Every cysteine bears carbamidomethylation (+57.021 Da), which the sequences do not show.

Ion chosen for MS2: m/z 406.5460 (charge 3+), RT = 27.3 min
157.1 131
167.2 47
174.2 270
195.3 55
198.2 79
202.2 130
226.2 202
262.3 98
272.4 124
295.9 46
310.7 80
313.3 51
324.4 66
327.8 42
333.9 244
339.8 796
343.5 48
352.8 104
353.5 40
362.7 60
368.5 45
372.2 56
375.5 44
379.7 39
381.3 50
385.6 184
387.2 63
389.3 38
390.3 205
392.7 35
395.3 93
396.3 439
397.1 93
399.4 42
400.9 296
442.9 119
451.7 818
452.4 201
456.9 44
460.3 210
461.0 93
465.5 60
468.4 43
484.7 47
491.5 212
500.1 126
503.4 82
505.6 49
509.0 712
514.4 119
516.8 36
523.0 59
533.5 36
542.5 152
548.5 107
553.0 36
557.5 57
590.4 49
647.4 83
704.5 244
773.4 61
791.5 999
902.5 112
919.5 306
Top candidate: NSPQSGGSLKSR
Posterior probability: 99%
Competing matches: none in contention
PTMs: none
Molecular formula: C48H84N18O19
Theoretical neutral mass: 1216.6160 Da
Mass error: +0.1 ppm
Bonds covered: 9 of 11
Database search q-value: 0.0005
Source protein: Zinc finger C2HC domain-containing protein 1A (ZC2HC1A, A0ABM5GBY0)
Location: 223-234
Organism: Pogona vitticeps
Observed mass: 1216.616 Da
Residues whose order the peaks leave open: N1-S2, S11-R12
What each peak is:
y1-18	157.1
a2	174.2
b2	202.2
y2	262.3
y6(2+)	324.4
y10(3+)	339.8
y7(2+)	352.8
y3	390.3
y8(2+)	396.3
p-18(3+)	400.9
y9(2+)	460.3
y4	503.4
y10(2+)	509.0
b5	514.4
y5	590.4
y6	647.4
y7	704.5
y8-18	773.4
y8	791.5
y9-17	902.5
y9	919.5

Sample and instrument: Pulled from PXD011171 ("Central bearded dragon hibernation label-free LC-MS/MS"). Sampled organism(s): Pogona vitticeps. Proteins were digested with trypsin. Mass spectrometer: Orbitrap Fusion Lumos. MS2 resolution: low (0.5 m/z tolerance).